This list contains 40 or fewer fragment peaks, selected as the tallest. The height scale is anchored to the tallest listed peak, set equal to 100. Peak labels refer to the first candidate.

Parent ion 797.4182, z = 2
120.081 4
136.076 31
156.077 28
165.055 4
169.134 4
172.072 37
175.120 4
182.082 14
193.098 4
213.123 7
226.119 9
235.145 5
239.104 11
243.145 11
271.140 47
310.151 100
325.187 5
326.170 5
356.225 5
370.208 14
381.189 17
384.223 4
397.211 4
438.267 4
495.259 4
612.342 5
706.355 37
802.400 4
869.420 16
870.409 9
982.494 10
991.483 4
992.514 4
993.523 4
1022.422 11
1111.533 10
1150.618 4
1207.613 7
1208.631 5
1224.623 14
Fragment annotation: 156.077 y1; 310.151 y3; 381.189 y4; 706.355 y7; 869.420 y8; 982.494 y9; 1111.533 y10; 1224.623 y11; 172.072 b2; 271.140 b3; 370.208 b4; 612.342 b6; 243.145 a3; 226.119 int. APG; 326.170 int. PDL; 397.211 int. PDLA; 136.076 imm Y
Putative peptide: GNVVLELYPDLAPGH
Certainty: 0.99
Could also be: none
Mods: none; Elemental formula: C73H112N18O22; Theoretical neutral mass: 1592.8199 Da; Explained intensity: 75%; Cleavages seen: 10 of 14; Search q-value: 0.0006; Neutral mass: 1592.822 Da; Peptide ends: one end was not made by the enzyme; Residues whose order the peaks leave open: G1-N2, P9-L11, P13-G14

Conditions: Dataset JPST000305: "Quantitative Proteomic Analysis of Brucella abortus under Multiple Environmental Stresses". The sample originates from Brucella abortus. Proteolytic enzyme: trypsin. What were the spectra measured on? Q Exactive.